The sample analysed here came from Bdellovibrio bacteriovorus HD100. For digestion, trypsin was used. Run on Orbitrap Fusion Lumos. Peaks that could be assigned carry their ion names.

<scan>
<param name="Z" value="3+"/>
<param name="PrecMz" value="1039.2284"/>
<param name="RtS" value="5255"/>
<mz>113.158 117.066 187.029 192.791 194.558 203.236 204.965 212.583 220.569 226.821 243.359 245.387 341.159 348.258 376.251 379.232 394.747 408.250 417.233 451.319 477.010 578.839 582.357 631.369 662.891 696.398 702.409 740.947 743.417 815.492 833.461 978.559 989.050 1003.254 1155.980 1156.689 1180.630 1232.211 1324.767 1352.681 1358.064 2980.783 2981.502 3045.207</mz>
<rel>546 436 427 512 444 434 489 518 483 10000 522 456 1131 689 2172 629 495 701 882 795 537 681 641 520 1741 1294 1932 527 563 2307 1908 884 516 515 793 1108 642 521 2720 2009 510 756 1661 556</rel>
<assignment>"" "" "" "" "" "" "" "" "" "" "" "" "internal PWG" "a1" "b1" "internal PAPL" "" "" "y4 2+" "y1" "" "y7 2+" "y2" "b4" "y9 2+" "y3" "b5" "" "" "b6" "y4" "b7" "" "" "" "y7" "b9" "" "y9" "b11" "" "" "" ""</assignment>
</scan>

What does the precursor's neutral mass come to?
Applying (m/z − 1.00728) × 3 yields 3114.663 Da.

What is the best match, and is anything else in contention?
[TMTpro]-APGTAIYMAGDPWGVPAPLLHNMK[TMTpro] (confidence 0.99)